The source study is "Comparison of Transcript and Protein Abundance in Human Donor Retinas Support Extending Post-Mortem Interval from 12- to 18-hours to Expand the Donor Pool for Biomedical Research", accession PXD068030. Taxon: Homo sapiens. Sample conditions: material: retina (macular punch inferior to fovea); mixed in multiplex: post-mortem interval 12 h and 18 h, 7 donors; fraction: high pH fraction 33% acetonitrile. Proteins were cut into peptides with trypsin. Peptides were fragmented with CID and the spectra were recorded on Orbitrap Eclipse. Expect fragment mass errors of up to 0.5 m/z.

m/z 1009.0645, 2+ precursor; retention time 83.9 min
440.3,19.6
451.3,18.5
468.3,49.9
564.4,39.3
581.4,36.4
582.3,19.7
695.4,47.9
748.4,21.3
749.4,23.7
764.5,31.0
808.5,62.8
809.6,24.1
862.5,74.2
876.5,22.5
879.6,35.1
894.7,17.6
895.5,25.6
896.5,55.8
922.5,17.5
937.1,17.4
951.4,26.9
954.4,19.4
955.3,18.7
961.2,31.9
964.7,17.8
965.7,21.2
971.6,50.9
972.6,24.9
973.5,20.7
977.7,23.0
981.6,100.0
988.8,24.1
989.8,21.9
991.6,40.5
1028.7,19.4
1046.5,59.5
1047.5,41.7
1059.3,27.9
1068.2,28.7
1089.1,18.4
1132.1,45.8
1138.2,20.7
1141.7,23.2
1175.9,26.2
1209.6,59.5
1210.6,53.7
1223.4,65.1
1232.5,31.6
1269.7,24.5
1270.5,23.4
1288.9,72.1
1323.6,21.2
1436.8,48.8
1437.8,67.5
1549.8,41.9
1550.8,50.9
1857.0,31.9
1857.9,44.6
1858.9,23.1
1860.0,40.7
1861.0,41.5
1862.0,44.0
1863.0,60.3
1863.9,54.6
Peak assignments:
  748.4 y6
  876.5 y7
  1046.5 y9
  1209.6 y10
  1436.8 y12
  1549.8 y13
  468.3 b1
  581.4 b2
  695.4 b3
  808.5 b4
  971.6 b5
  1028.7 b6
  1141.7 b7
  1269.7 b8
  954.4 b5-NH3
  440.3 a1
  809.6 b4 isotope
  1047.5 y9 isotope
  1210.6 y10 isotope
  1270.5 b8 isotope
Matches: {"(+304.21)-YINLYGLQQQGIFR": 0.99}
Modified residues: a TMTpro tag on the N-terminus; Chemical formula: C88[13C]7H146N22[15N]2O24; Calculated monoisotopic mass: 2016.1117 Da; Mass error: +1.3 ppm; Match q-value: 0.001; Order taken from the database: Q9-R14